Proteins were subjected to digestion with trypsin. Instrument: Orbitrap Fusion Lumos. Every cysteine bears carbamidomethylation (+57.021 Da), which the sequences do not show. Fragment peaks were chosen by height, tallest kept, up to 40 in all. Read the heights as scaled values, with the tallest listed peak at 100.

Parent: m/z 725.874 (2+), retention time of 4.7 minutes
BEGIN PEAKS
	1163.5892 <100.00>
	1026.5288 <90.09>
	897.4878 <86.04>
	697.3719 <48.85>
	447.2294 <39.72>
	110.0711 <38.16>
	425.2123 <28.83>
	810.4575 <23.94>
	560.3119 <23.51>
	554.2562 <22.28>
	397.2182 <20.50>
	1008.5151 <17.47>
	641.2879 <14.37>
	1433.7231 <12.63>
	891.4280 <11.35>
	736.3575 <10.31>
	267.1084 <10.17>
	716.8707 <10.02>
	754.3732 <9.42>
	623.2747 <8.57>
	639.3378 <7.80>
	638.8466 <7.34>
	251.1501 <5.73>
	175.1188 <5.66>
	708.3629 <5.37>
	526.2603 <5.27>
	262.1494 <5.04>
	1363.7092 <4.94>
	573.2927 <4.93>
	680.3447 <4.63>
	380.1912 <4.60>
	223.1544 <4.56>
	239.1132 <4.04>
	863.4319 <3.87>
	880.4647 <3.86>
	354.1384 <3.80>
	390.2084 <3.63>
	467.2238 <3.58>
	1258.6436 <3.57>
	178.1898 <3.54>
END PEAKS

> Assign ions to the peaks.
y10 (1163.5892) | y9 (1026.5288) | y8 (897.4878) | y6 (697.3719) | y4 (447.2294) | imm H (110.0711) | b4 (425.2123) | y7 (810.4575) | y5 (560.3119) | b5 (554.2562) | y7-NH3 2+ (397.2182) | y9-H2O (1008.5151) | b6 (641.2879) | b8 (891.4280) | b7-H2O (736.3575) | internal HE (267.1084) | prec-H2O 2+ (716.8707) | b7 (754.3732) | b6-H2O (623.2747) | y11 2+ (638.8466) | internal LH (251.1501) | y1 (175.1188) | a5 (526.2603) | y2 (262.1494) | y12 (1363.7092) | y10-H2O 2+ (573.2927) | y6-NH3 (680.3447) | internal LHE (380.1912) | internal LH-CO (223.1544) | internal HE-CO (239.1132) | a8 (863.4319) | y8-NH3 (880.4647) | internal HES (354.1384) | y3 (390.2084) | internal SLHE (467.2238)

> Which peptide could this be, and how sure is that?
SSLHESLHIGQSR (99%)

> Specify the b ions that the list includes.
b4, b5, b6, b7 and b8.